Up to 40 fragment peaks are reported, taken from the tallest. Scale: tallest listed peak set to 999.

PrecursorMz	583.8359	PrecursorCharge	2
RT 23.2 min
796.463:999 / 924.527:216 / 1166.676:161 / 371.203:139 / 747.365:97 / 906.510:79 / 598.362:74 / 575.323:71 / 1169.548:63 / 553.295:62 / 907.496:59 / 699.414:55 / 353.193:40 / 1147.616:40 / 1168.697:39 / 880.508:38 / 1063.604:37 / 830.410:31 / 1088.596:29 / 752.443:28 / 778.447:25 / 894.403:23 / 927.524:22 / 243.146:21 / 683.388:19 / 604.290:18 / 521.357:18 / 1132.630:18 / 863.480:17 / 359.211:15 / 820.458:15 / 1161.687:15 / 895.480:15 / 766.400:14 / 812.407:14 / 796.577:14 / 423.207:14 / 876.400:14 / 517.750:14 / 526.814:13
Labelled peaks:
  243.146 b2
  353.193 b3-H2O
  371.203 b3
  526.814 y9²⁺
  575.323 precursor-NH3²⁺
  598.362 y5
  699.414 y6
  778.447 y7-H2O
  796.463 y7
  906.510 y8-H2O
  907.496 y8-NH3
  924.527 y8
Interpretation: NKQPTPVNIR
Posterior probability: 99%
Formula: C50H87N17O15; Explained intensity: 66%; Bonds covered: 5 of 9; Precursor neutral mass: 1165.657 Da

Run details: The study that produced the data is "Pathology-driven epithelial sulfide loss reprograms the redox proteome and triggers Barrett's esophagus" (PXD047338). The sample comes from Homo sapiens. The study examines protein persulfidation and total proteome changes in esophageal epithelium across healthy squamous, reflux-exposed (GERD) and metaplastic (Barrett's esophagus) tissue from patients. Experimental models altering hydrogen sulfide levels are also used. Recorded for this sample: material: esophageal biopsy. Proteins were proteolysed with trypsin. What were the spectra measured on? timsTOF Pro 2.